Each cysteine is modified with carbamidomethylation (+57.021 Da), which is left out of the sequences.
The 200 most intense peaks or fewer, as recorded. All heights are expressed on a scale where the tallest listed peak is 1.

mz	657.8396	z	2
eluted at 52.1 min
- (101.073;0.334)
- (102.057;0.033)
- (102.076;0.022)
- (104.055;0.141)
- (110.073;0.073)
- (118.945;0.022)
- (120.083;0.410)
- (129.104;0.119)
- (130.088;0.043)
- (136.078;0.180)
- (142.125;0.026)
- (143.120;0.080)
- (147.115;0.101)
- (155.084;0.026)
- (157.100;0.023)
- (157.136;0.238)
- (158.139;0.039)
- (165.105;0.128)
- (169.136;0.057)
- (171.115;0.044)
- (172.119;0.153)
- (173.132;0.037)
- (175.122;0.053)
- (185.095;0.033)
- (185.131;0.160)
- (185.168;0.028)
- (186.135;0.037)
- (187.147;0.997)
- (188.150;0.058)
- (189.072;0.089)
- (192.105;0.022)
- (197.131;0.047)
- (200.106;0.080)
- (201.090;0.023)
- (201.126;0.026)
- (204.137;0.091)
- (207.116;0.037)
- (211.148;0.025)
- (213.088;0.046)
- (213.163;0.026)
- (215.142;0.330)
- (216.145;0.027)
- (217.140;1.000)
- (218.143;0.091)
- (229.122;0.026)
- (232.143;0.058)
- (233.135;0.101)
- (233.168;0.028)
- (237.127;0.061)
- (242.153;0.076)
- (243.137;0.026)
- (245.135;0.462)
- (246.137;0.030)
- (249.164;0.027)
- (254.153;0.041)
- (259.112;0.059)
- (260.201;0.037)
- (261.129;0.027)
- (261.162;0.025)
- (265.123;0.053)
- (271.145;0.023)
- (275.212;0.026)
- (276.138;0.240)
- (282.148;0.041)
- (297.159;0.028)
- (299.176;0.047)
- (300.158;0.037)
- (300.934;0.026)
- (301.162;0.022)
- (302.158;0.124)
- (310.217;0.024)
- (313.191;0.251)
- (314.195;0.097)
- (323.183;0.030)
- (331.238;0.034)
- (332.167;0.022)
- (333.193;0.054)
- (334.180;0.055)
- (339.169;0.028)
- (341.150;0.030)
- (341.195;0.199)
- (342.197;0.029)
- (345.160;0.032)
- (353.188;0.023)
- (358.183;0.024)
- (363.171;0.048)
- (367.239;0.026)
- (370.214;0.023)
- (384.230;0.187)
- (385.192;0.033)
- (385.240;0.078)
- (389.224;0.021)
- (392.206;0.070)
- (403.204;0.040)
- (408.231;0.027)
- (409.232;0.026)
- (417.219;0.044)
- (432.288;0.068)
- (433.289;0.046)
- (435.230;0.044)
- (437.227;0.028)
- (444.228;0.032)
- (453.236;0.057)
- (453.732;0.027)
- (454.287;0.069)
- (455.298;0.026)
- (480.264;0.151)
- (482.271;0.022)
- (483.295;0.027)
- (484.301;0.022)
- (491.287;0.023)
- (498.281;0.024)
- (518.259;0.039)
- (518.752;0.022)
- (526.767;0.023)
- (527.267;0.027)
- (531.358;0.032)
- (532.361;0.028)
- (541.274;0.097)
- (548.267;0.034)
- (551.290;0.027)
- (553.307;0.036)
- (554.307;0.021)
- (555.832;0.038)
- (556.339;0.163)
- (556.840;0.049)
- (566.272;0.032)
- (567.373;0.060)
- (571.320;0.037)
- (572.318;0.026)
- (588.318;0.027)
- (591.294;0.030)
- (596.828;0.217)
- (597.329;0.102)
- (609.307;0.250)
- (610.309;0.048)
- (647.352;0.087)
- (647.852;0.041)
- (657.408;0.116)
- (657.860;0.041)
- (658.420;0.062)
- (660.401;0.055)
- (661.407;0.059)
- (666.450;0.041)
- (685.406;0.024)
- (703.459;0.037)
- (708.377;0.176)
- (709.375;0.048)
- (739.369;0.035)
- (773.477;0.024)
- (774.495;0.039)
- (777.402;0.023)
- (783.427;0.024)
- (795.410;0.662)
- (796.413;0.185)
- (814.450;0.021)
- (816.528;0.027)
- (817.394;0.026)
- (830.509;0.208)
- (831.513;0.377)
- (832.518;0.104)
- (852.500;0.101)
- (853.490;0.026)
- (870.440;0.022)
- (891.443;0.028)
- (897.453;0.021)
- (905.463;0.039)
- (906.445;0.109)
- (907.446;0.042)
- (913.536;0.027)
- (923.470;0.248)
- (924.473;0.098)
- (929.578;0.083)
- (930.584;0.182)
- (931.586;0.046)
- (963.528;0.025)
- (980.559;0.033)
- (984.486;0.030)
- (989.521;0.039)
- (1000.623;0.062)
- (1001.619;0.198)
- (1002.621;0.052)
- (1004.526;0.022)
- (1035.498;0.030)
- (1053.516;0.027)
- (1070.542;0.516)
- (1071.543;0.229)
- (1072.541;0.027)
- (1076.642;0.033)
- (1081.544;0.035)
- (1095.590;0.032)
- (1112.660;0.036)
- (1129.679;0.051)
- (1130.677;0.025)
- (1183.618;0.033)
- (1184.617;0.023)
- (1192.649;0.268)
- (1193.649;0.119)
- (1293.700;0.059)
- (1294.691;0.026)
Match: MIFQSVEFTGR, 0.99
Modifications: none | Molecular formula: C59H91N15O17S | Share of listed intensity explained: 35% | Bond coverage: 10 of 10 | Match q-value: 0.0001 | Residues the ladder does not order: none
Interpreted peaks: {"101.073": "imm. Q", "102.057": "imm. E", "102.076": "imm. Q iso1", "104.055": "imm. M", "120.083": "imm. F", "175.122": "y1", "217.140": "a2", "218.143": "a2 iso1", "232.143": "y2", "245.135": "b2", "246.137": "b2 iso1", "333.193": "y3", "345.160": "int(FQS-18)", "363.171": "int(FQS)", "389.224": "int(IFQ)", "392.206": "b3", "453.236": "y8-18^2+", "480.264": "y4", "526.767": "y9-18^2+", "527.267": "y9-18^2+ iso1", "591.294": "y5-18", "609.307": "y5", "610.309": "y5 iso1", "708.377": "y6", "709.375": "y6 iso1", "777.402": "y7-18", "795.410": "y7", "796.413": "y7 iso1", "905.463": "y8-18", "906.445": "y8-17", "907.446": "y8-17 iso1", "923.470": "y8", "924.473": "y8 iso1", "1053.516": "y9-17", "1070.542": "y9", "1071.543": "y9 iso1", "1072.541": "y9 iso2", "1183.618": "y10", "1184.617": "y10 iso1"}
Looks chimeric with: ALQAVGLEVTAIK [z=2] - y1 147.115, b2 185.131, y2 260.201, b3 313.191, y3 331.238, b4 384.230, y4 432.288, y5 531.358, y6 660.401, y8 830.509, y9 929.578, y10 1000.623

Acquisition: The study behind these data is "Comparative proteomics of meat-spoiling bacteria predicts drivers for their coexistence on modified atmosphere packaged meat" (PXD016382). Sample conditions: material: bacterial cells; medium: meat simulation medium; time: exponential growth phase. enzyme=trypsin. Peptides were fragmented with HCD and the spectra were recorded on Q Exactive HF-X.